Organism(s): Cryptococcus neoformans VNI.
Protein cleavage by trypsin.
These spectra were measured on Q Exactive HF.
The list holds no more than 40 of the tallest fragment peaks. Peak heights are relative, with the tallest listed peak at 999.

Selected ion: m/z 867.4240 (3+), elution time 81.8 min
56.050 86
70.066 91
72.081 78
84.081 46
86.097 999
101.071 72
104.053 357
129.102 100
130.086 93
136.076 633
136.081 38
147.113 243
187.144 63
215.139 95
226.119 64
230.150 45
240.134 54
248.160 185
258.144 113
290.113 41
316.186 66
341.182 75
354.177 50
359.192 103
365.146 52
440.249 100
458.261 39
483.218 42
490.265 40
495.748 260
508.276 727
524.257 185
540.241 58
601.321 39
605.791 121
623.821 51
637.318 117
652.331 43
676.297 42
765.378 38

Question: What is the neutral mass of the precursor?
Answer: Applying (m/z − 1.00728) × 3 yields 2599.250 Da.

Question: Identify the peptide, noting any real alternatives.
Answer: {"SGITVDKTEAMLGSYGPQQEPYTK": "99%"}

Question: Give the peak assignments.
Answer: {"70.066": "imm P", "72.081": "imm V", "84.081": "imm K-NH3", "86.097": "imm L/I", "101.071": "imm Q", "104.053": "imm M", "129.102": "y1-H2O", "130.086": "y1-NH3", "136.076": "imm Y", "147.113": "y1", "187.144": "internal IT-CO", "215.139": "internal IT", "226.119": "internal PQ", "230.150": "a3", "240.134": "b3-H2O", "248.160": "y2", "258.144": "b3", "341.182": "b4-H2O", "354.177": "internal PQQ", "359.192": "b4", "365.146": "internal GSYG", "440.249": "b5-H2O", "458.261": "b5", "483.218": "internal PQQE", "490.265": "y4-H2O", "495.748": "y8++", "508.276": "y4", "524.257": "y9++", "605.791": "y10++", "623.821": "b12++", "637.318": "y5", "652.331": "b13++", "765.378": "y6"}

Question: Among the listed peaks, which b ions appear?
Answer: b3, b4, b5, b12 and b13.

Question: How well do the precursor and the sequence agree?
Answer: Calculation gives m/z 867.4231, hence an error of +1.0 ppm.

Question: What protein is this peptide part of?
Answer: Rho GDP-dissociation inhibitor (CNAG_03316, J9VPZ7), residues 128 to 151.

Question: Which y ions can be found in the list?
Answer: y1, y2, y4, y5, y6, y8, y9 and y10.